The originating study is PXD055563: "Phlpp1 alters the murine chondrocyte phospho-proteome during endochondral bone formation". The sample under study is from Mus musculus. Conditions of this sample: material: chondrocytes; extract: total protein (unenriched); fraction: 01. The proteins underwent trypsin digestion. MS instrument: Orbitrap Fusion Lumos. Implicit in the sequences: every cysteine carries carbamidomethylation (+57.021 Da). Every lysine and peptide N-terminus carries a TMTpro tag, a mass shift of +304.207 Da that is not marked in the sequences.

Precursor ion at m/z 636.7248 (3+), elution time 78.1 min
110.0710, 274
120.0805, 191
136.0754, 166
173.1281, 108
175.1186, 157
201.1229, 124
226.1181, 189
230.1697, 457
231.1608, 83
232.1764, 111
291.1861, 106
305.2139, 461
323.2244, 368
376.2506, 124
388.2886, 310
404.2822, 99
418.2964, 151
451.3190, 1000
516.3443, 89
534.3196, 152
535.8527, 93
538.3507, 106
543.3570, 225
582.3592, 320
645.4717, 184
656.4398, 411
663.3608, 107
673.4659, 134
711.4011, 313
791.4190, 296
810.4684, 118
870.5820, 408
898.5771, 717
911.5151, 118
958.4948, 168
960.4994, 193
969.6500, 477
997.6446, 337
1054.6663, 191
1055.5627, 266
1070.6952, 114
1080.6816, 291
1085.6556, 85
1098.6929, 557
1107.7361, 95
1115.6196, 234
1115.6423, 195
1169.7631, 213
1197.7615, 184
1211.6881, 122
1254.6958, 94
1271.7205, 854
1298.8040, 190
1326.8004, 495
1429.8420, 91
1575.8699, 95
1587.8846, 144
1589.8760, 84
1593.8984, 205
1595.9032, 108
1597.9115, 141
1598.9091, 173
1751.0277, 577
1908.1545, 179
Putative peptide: RVIPQVTVEMK
Estimated confidence: 99%
Runners-up: none close
Modified residues: only the fixed ones
Chemical formula: C73[13C]14H152N18[15N]4O22S
Mass error: +0.1 ppm
Bond coverage: 8 of 10
Annotated peaks: 231.1608: b1++, 305.2139: tag ion, 451.3190: y1, 543.3570: b2-NH3, 582.3592: y2, 645.4717: a3, 656.4398: b3-NH3, 673.4659: b3, 711.4011: y3, 810.4684: y4, 870.5820: a5, 898.5771: b5, 911.5151: y5, 969.6500: a6, 997.6446: b6, 1070.6952: a7, 1080.6816: b7-H2O, 1098.6929: b7, 1169.7631: a8, 1197.7615: b8, 1298.8040: a9, 1326.8004: b9, 1429.8420: y10-H2O, 1908.1545: precursor